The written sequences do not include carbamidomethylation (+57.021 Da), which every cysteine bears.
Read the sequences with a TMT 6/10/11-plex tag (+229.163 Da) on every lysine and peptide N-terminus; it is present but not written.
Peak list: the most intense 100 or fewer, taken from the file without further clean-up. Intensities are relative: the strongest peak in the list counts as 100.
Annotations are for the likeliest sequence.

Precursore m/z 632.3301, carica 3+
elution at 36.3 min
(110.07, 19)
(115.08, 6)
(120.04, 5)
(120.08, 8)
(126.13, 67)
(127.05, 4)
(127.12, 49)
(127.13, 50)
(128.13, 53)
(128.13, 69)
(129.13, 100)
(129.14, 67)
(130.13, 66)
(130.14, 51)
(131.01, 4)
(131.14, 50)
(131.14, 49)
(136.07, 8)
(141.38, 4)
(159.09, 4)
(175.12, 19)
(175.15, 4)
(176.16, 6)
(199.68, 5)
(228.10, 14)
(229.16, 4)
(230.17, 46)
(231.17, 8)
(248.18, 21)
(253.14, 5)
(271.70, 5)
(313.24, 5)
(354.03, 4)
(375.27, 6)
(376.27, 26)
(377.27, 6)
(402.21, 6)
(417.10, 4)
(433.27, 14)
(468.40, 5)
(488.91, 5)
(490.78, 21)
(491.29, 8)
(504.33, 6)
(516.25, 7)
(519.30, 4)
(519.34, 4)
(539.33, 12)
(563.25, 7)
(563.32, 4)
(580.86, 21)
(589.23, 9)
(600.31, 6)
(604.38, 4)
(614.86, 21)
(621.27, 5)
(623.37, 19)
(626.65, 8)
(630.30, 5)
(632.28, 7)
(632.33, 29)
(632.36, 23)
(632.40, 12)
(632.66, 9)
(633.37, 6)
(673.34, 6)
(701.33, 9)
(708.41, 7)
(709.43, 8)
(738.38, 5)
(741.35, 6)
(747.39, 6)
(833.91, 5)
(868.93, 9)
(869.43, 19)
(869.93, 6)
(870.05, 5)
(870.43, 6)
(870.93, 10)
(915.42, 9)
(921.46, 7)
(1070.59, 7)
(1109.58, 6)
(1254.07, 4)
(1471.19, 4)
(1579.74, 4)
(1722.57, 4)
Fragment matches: 376.27: y_1, 539.33: y_2, 709.43: y_4, 433.27: y_5++, 490.78: y_6++, 747.39: y_11++, 402.21: b_2, 516.25: b_3, 630.30: b_4, 701.33: b_5, 915.42: b_7, 738.38: y_11-H2O++, 673.34: a_5, 626.65: p-NH3+++, 632.33: p+++, 136.07: immonium Y, 230.17: tag ion, 126.13: reporter, 127.12: reporter, 127.13: reporter, 128.13: reporter, 128.13: reporter, 129.13: reporter, 129.14: reporter, 130.13: reporter, 130.14: reporter, 131.14: reporter, 131.14: reporter, 231.17: tag ion iso1, 377.27: y_1 iso1, 491.29: y_6++ iso1, 632.66: p+++ iso1
Best match: GDNNAVDDRGLYK, probability 99%
Mods: only the fixed ones
Elemental formula: C75[13C]8H133N21[15N]2O27
Theoretical neutral mass: 1893.9950 Da
Precursor error: -14.0 ppm
Share of listed intensity explained: 68%
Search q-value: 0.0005
Protein: Signal peptidase complex catalytic subunit SEC11A (Sec11a, Q9R0P6)
Observed mass: 1893.968 Da

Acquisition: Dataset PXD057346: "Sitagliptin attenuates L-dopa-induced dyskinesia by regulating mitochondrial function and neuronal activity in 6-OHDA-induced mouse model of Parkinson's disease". Sample source (organism): Mus musculus. Experimental condition: run type: fraction series; material: striatum; mixed conditions: vehicle + L-dopa and sitagliptin + L-dopa; fraction: fraction 01. Peptides were produced with trypsin as the protease. These are HCD spectra acquired on Orbitrap Exploris 240.